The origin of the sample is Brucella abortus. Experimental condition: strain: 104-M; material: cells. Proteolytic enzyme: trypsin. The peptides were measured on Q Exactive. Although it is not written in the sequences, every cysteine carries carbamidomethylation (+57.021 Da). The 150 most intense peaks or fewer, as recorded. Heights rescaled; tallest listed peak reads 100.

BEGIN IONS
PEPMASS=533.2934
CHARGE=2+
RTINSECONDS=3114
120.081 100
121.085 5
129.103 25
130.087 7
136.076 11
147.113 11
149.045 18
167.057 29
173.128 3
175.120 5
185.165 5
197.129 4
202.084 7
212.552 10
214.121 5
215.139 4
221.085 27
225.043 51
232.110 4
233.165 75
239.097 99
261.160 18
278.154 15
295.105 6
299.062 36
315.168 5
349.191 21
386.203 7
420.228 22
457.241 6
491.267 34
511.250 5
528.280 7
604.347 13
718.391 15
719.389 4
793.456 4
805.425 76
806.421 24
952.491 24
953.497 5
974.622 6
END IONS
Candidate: LFSNIAAAMK
Confidence in the match: 99%
Molecular formula: C48H80N12O13S; Matched intensity: 60%; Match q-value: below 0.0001; Source protein: Catalase (katA, P0A327); Protein's organism: Brucella abortus; Measured neutral mass: 1064.572 Da; Order not shown by the fragments: none
Fragment matches:
m/z 120.081: imm. F
m/z 805.425: y8
m/z 233.165: a2
m/z 491.267: y5
m/z 129.103: y1-H2O
m/z 952.491: y9
m/z 806.421: y8 iso1
m/z 420.228: y4
m/z 349.191: y3
m/z 261.160: b2
m/z 278.154: y2
m/z 718.391: y7
m/z 604.347: y6
m/z 147.113: y1
m/z 202.084: int(SN)
m/z 130.087: y1-NH3
m/z 386.203: int(SNIA)
m/z 214.121: int(AAA)
m/z 953.497: y9 iso1
m/z 121.085: imm. F iso1
m/z 315.168: int(SNI)
m/z 719.389: y7 iso1